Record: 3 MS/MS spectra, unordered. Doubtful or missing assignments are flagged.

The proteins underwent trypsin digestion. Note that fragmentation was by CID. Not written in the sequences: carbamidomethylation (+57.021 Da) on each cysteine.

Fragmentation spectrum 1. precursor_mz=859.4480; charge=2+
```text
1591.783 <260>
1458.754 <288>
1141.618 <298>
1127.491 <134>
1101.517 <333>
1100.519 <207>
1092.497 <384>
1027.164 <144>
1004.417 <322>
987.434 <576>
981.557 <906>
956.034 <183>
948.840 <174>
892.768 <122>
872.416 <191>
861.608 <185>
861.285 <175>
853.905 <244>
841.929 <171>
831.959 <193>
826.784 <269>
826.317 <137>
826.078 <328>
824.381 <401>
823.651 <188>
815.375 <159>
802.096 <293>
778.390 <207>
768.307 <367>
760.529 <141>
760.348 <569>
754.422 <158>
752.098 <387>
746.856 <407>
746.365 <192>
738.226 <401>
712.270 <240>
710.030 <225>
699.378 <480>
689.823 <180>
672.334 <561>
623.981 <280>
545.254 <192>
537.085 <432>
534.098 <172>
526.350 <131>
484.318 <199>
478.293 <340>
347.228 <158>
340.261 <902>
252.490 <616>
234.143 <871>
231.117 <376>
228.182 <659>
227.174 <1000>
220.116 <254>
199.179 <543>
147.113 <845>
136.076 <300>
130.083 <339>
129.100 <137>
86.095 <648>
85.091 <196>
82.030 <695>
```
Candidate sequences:
1. ILLMFLDICTELSK, carrying a sodium ion in place of a proton (+21.982 Da) at an undetermined site, probability 90%
From protein: Sperm acrosome associated 9 (SPACA9, F6V308)
Protein's organism: Equus caballus
Explained peaks: 227.17 = b2; 340.26 = b3; 234.14 = y2; 147.11 = y1; 86.10 = imm L/I; 987.43 = y8; 199.18 = a2; 1100.52 = y9; 746.37 = y12++; 872.42 = y7; 689.82 = y11++; 347.23 = y3

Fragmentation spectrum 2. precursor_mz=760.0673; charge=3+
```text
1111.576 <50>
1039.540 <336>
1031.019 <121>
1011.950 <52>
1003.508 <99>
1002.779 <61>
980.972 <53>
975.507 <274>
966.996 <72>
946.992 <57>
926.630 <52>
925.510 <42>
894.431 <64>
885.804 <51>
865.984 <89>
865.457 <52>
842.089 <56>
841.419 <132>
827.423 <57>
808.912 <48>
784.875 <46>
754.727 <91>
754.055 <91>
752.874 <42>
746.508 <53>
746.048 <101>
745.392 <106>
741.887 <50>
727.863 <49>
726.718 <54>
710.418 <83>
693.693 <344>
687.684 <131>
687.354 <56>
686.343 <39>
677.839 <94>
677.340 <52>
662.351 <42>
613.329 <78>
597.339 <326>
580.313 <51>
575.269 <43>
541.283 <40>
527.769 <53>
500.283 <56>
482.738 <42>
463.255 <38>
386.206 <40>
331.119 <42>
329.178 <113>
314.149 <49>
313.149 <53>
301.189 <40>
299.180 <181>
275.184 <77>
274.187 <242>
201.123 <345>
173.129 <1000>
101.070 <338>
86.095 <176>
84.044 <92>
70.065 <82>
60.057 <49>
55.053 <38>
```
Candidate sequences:
1. TVQGYLIQILADQSLPPEVR and a calcium ion in place of two protons (+37.947 Da), position not fixed by the fragments, probability 90%
Explained peaks: 173.13 = a2; 201.12 = b2; 101.07 = imm Q; 1039.54 = y18++; 597.34 = y5; 975.51 = y17++; 274.19 = y2; 86.10 = imm L/I; 1031.02 = y18-NH3++; 329.18 = b3; 84.04 = imm E-H2O; 754.06 = p-H2O+++; 710.42 = y6; 70.07 = imm P; 967.00 = y17-NH3++; 946.99 = y16++; 500.28 = y4; 865.46 = y15++; 580.31 = y5-NH3; 808.91 = y14++; 575.27 = y10++; 925.51 = y8; 662.35 = b6; 301.19 = a3; 386.21 = b4; 463.26 = y8++

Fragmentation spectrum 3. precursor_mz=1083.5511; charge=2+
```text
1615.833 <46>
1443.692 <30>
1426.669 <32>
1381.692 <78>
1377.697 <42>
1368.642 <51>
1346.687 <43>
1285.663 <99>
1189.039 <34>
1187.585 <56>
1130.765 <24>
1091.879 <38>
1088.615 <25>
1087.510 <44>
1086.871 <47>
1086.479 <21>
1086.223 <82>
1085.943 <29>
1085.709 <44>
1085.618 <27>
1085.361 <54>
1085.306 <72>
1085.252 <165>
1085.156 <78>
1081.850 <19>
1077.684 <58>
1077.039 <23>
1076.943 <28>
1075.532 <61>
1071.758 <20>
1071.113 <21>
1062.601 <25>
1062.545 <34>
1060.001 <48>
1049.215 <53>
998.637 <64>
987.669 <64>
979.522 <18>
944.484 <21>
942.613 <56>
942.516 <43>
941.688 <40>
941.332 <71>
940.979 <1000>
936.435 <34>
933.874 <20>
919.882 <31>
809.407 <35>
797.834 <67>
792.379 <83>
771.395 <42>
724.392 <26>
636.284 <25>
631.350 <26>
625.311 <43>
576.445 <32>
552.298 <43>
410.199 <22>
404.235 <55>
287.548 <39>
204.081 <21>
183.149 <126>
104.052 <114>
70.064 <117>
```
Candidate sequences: no peptide assigned